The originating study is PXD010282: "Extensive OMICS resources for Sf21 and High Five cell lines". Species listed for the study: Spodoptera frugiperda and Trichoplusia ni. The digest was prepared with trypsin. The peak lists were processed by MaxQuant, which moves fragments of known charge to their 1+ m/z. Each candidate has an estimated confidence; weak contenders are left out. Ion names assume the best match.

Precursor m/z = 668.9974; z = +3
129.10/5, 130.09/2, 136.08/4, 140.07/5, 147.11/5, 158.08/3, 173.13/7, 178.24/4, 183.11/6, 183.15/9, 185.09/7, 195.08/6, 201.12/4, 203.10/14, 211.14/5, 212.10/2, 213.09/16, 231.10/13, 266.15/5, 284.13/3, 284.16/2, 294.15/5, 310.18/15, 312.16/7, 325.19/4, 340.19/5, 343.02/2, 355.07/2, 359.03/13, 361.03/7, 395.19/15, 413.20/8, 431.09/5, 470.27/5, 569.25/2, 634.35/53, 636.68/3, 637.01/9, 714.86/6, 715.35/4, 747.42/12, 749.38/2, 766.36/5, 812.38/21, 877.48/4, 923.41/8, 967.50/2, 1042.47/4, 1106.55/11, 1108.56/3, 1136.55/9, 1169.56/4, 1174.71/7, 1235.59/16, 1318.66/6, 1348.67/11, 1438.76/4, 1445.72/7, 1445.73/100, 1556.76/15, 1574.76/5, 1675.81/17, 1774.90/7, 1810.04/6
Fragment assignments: y1+ +K 147.11 | y2+ +Y 310.18 | y5+ +PNI 634.35 | y6+ +D 749.38 | y7+ +K 877.48 | y9+ +ND 1106.55 | y10+ +E 1235.59 | y11+ +L 1348.67 | y12+ +P 1445.73 | y13+ +E 1574.76 | y14+ +T 1675.81 | y15+ +V 1774.90 | b2+ +ET 231.10 | y1-H2O+ 129.10 | y1-NH3+ 130.09 | y12-NH3++ 714.86 | y13-H2O+ 1556.76 | b2-H2O+ 213.09 | b3-H2O+ 312.16 | b4-H2O+ 413.20 | a2+ 203.10 | internal TV-CO 173.13 | internal TV-H2O 183.11 | internal PL-CO 183.15 | internal TV 201.12 | internal PL 211.14 | internal PN 212.10 | internal PNI 325.19 | internal EPL 340.19 | internal PLEND 569.25 | Imm-Y 136.08
Peptide call: ETVTEPLENDKDPNIYK
Conf.: 0.99
Monoisotopic mass: 2003.9688 Da | Precursor mass error: +0.8 ppm | Cleavages seen: 12 of 16 | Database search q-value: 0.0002 | Residues whose order the peaks leave open: E1-T2, N9-D10, P13-I15